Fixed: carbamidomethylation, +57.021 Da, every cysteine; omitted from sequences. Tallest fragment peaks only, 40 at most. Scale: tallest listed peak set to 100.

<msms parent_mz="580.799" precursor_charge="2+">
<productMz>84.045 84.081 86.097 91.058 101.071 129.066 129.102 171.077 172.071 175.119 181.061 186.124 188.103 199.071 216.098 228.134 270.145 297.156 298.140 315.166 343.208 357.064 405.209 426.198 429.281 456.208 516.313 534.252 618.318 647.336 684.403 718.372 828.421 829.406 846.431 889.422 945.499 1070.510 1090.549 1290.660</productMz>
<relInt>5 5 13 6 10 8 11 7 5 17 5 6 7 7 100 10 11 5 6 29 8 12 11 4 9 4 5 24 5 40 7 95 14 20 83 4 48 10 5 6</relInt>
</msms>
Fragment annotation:
175.119: y1 +R
405.209: y3 +TE
534.252: y4 +E
647.336: y5 +I
718.372: y6 +A
846.431: y7 +Q
945.499: y8 +V
216.098: b2 +TN
315.166: b3 +V
828.421: y7-H2O
829.406: y7-NH3
199.071: b2-NH3
297.156: b3-H2O
298.140: b3-NH3
426.198: b4-NH3
188.103: a2
228.134: internal-VQ
84.045: immonium E-H2O
86.097: immonium L/I
101.071: immonium Q
Matches:
* TNVQAIETER [99%]
PTMs: none; Elemental formula: C47H81N15O19; Matched intensity: 80%; Bond coverage: 7 of 9; Protein match: Putative Surface associated S-layer protein (NCAV_0187, A0A2K5AP30); Residues: 1051-1060; Protein's organism: Candidatus Nitrosocaldus; Precursor neutral mass: 1159.583 Da

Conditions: Organism of origin: Candidatus Nitrosocaldus cavascurensis. Sample details: material: cell membrane fraction; medium: freshwater medium with 1 mM ammonium chloride and 1 mM pyruvate; setting: bioreactor batch culture at 68 °C, pH 7.0; extract: n-dodecyl-beta-D-maltoside solubilized membrane proteins, blue-native PAGE gel bands. The protein sample was treated with trypsin for digestion. Spectrometer: Q Exactive HF. Peaks come from MaxQuant's processed lists, in which most multiply charged fragments are given as 1+.